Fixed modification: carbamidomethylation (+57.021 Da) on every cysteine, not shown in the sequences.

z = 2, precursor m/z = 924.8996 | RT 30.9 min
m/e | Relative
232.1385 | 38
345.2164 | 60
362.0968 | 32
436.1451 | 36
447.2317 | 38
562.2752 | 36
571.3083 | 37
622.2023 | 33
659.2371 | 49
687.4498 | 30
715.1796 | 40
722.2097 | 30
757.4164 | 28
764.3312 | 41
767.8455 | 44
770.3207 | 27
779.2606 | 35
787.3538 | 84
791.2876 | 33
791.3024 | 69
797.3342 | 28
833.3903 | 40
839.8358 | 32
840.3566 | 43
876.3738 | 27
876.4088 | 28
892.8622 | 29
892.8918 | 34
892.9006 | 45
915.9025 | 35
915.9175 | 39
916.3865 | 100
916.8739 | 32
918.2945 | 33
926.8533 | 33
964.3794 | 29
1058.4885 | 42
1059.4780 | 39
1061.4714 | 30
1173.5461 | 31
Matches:
1. LGM[Oxidation]ENDDTAVQY[Phospho]AIGR (confidence 0.90)
Elemental formula: C73H118N21O31PS
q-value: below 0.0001
Protein match: Cleavage stimulation factor subunit 1 (CSTF1, Q05048)
Position in protein: 56-71
Observed mass: 1847.785 Da
Assigned peaks: 232.14 [y2+], 659.24 [b6-NH3+], 770.32 [y6-NH3+], 787.35 [y6+], 791.29 [b7+], 839.84 [y14++], 892.89 [precursor-CH4SO++], 915.90 [precursor-H2O++], 916.39 [precursor-NH3++], 1058.49 [y9+], 1173.55 [y10+]

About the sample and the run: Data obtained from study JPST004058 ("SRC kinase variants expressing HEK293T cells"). Source organism: Homo sapiens. Sample details: strain: HEK293T; material: cell lysate; extract: TiO2 phosphopeptide enrichment. Digest: trypsin.